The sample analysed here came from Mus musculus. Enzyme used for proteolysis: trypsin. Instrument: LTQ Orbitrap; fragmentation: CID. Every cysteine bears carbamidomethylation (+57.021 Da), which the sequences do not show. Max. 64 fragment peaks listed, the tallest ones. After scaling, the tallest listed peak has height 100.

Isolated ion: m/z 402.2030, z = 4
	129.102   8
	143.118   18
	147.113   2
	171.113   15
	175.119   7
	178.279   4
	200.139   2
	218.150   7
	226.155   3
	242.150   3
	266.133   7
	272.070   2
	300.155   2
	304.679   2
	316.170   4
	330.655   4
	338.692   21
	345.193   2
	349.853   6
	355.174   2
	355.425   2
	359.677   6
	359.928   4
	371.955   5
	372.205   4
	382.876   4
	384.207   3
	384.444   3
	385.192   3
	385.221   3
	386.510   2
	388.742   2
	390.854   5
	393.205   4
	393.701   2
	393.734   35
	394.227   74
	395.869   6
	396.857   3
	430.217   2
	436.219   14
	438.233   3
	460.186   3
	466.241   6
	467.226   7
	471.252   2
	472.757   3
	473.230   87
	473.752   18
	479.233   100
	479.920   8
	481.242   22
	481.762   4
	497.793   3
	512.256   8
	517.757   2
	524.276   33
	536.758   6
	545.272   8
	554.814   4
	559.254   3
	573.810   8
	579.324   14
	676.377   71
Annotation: 175.119 is y1, 438.233 is y7 2+, 473.752 is y8 2+, 316.170 is y8 3+, 524.276 is y9 2+, 349.853 is y9 3+, 573.810 is y10 2+, 382.876 is y10 3+, 436.219 is y11 3+, 479.233 is y12 3+, 359.677 is y12 4+, 512.256 is y13 3+, 384.444 is y13 4+, 171.113 is b2, 300.155 is b3, 460.186 is b4, 559.254 is b5, 143.118 is a2, 359.928 is y12 4+ isotope
First choice: AVECVTAQHGLQHR
Est. probability: 99%
Modifications: only the fixed ones; Molecular formula: C66H108N24O21S; Calculated monoisotopic mass: 1604.7842 Da; Error: -0.8 ppm; Backbone bonds with an ion: 8 of 13; From protein: Thrombospondin type-1 domain-containing protein 7B (Thsd7b, Q6P4U0); Neutral mass: 1604.783 Da; Stretches of unproven order: Q8-H13